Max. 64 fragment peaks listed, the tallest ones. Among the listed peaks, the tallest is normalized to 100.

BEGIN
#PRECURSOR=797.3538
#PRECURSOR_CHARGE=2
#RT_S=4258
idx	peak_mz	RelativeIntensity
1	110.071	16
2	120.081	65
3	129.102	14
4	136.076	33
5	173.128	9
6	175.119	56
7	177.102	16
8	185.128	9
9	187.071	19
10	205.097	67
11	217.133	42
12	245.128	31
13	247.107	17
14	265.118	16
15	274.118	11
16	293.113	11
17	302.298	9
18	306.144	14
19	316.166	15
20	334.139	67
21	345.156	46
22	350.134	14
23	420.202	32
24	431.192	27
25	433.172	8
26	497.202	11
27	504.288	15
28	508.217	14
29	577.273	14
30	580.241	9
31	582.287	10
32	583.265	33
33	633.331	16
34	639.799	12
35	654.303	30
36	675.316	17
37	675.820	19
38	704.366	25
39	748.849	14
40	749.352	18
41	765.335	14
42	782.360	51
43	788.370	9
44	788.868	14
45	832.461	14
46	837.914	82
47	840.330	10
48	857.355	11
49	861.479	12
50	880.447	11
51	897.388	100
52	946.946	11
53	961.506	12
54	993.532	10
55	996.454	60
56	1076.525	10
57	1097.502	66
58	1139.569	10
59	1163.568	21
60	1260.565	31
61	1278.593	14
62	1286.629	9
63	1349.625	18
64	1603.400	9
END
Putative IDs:
- FGEYTVDQAYGGMR [near certain, 99%]
Monoisotopic mass: 1592.6929 Da | Explained intensity: 54% | Bonds covered: 10 of 13 | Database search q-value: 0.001 | Order taken from the database: F1-G2, G11-M13
Peak labels: {"120.081": "F immonium", "136.076": "Y immonium", "175.119": "y_1+", "177.102": "a_2+", "187.071": "internal GE", "205.097": "b_2+", "247.107": "internal YT-H2O", "265.118": "internal YT", "293.113": "internal EY", "306.144": "a_3+", "334.139": "b_3+", "350.134": "internal GEY", "420.202": "y_4+", "497.202": "b_4+", "580.241": "b_5-H2O+", "583.265": "y_5+", "654.303": "y_6+", "765.335": "y_7-NH3+", "782.360": "y_7+", "897.388": "y_8+", "996.454": "y_9+", "1097.502": "y_10+", "1260.565": "y_11+"}

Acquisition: Material from Phaffia rhodozyma was analysed. Experimental condition: strain: CBS 6938; genotype: wild type; material: cells; time: 12 h culture; extract: K-ε-GG ubiquitin remnant peptide enrichment. Proteins were cut into peptides with trypsin. Measured on Q Exactive HF-X (HCD).